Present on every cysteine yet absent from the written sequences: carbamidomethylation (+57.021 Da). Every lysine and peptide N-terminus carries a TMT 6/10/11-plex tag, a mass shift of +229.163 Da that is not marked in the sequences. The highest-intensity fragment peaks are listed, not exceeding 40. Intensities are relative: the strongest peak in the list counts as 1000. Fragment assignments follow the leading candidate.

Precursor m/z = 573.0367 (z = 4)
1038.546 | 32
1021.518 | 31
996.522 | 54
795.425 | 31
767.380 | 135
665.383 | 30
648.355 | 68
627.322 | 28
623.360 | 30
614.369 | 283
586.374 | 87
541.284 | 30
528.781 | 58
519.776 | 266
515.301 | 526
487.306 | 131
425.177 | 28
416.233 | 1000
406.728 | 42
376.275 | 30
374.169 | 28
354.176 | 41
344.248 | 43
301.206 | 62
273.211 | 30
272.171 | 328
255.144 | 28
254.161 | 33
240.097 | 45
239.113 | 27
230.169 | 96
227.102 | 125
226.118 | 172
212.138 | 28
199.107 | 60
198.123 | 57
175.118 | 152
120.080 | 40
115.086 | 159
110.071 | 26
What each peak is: 416.233: b2, 515.301: b3, 272.171: y2, 614.369: b4, 519.776: y9-98^2+, 226.118: internal PQ, 175.118: y1, 487.306: a3, 227.102: internal PE, 230.169: intact tag, 586.374: a4, 301.206: b1, 199.107: internal PE-28, 198.123: internal PQ-28, 406.728: y7-98^2+, 354.176: internal PQQ, 120.080: immonium F, 254.161: y2-18, 1038.546: y9-98, 665.383: y6-98, 273.211: a1, 627.322: internal PEFPR, 374.169: internal PEF, 255.144: y2-17
Interpretation: ADVVPQQADPEFPRAS(+79.97)PR 0.99
Modifications: phosphorylation on S16; Molecular formula: C94[13C]4H155N27[15N]O33P; Calculated mass: 2288.1154 Da; Precursor mass error: +1.0 ppm; Share of listed intensity explained: 82%; Bond coverage: 6 of 17; Source protein: Calmodulin-regulated spectrin-associated protein 1 (CAMSAP1, Q5T5Y3); Residues: 548-565; Neutral mass: 2288.118 Da; Order not fixed by the main ion series: P5-S16

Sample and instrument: The sample originates from Homo sapiens. Recorded for this sample: strain: KKU-100; material: biliary tract cancer cells; extract: IMAC phosphopeptide enrichment. Enzyme: trypsin. The instrument was Q Exactive.